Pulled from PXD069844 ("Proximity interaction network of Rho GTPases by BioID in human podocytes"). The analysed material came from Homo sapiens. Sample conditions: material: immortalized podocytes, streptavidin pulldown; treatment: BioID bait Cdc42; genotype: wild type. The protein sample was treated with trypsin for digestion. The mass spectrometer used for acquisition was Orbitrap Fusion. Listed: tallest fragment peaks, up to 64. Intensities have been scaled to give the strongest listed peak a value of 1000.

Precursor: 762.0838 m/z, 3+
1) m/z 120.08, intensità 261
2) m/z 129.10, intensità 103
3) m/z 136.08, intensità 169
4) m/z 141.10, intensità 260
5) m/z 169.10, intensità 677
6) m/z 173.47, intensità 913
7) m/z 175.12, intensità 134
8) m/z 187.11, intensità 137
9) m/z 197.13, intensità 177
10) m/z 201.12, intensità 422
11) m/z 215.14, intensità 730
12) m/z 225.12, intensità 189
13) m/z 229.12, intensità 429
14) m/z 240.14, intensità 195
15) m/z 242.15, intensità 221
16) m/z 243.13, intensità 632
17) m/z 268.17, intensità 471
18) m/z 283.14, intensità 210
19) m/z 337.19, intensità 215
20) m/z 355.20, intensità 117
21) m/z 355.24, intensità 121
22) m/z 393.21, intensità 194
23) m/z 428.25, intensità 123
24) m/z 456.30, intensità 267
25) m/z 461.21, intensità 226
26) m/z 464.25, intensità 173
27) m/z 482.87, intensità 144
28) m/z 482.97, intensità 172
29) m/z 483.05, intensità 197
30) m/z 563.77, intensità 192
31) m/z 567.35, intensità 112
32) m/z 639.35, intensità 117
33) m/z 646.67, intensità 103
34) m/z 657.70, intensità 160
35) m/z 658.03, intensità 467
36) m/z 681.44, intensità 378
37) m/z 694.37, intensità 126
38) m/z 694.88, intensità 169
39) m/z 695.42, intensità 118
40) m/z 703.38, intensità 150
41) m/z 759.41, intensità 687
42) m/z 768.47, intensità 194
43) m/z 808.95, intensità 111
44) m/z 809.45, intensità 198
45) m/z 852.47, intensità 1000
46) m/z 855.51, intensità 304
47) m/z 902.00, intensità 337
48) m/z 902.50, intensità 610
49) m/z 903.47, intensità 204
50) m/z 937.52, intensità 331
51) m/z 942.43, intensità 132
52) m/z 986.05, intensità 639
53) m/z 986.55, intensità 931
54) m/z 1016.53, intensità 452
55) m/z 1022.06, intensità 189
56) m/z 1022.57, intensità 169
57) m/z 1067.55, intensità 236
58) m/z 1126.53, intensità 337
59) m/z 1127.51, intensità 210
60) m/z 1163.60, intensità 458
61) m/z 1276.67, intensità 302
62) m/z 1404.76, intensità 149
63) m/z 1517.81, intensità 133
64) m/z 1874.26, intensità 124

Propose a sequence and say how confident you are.
ELAPAVSVLQLFC(+58.01)SSPKPALR - firm

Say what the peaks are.
175.12  y1
456.30  y4
681.44  y6
768.47  y7
855.51  y8
428.25  y8^2
1016.53  y9
1163.60  y10
1276.67  y11
1404.76  y12
1517.81  y13
759.41  y13^2
808.95  y14^2
852.47  y15^2
902.00  y16^2
937.52  y17^2
986.05  y18^2
657.70  y18^3
243.13  b2
694.37  y12-NH3^2
225.12  b2-H2O
393.21  b4-H2O
464.25  b5-H2O
215.14  a2
141.10  int. AP-CO
169.10  int. AP
187.11  int. VS
240.14  int. APA
242.15  int. LQ
268.17  int. PAV
355.20  int. PAVS
120.08  F immonium
809.45  y14^2 M+1
902.50  y16^2 M+1
986.55  y18^2 M+1